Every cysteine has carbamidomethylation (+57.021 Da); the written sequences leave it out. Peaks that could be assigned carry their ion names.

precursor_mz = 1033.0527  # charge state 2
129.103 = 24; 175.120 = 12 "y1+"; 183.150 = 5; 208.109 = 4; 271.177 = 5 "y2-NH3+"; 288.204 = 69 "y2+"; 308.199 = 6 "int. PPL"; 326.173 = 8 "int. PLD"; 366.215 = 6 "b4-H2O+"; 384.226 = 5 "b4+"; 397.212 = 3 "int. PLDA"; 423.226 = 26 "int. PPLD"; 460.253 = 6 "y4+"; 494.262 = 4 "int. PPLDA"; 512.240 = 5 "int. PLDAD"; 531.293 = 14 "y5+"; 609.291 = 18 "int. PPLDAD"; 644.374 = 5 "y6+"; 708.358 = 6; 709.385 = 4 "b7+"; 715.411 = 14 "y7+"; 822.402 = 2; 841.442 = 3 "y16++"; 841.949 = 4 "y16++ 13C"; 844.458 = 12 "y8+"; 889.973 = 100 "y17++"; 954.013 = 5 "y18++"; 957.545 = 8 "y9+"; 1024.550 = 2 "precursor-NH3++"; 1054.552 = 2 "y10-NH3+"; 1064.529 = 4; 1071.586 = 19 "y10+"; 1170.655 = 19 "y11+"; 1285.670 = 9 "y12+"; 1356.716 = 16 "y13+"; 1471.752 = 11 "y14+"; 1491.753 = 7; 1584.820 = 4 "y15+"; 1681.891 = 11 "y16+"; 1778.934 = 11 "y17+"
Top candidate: GTKPPLDADVNLEAIAGDLR (0.99)
Calculated mass: 2064.0851 Da
Share of listed intensity explained: 90%
Bond coverage: 17 of 19
Source protein: Nuclear valosin-containing protein-like (NVL, O15381)
Residues: 765-784
Order not fixed by the main ion series: G1-T2, G17-D18

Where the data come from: The sample analysed here came from Homo sapiens. Dissociation method: HCD.